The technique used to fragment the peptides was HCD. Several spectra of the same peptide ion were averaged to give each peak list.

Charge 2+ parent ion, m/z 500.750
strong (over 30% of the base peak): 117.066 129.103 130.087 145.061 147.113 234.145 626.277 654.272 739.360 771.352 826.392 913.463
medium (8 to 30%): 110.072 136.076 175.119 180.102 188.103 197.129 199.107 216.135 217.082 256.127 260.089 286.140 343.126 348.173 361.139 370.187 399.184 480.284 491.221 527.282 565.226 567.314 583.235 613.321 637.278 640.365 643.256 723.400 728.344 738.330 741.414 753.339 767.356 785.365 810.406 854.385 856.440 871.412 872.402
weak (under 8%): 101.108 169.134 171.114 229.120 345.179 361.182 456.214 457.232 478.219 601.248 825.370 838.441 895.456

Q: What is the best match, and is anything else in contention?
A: SGDTLSAISK, carrying a sodium ion in place of a proton (+21.982 Da) at an undetermined site (0.99)

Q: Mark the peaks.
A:
imm K 101.108
a2 117.066
y1-H2O 129.103
y1-NH3 130.087
b2 145.061
y1 147.113
y2-H2O 216.135
y2 234.145
y9^2 457.232
b6-H2O 565.226
b6 583.235
a7 626.277
b7 654.272
a8 739.360
b8 767.356
a9 826.392
b9 854.385
y8 856.440
y9-H2O 895.456
y9 913.463

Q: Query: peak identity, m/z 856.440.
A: Identity of m/z 856.440: y8 - the last 8 residues (DTLSAISK), charge 1+.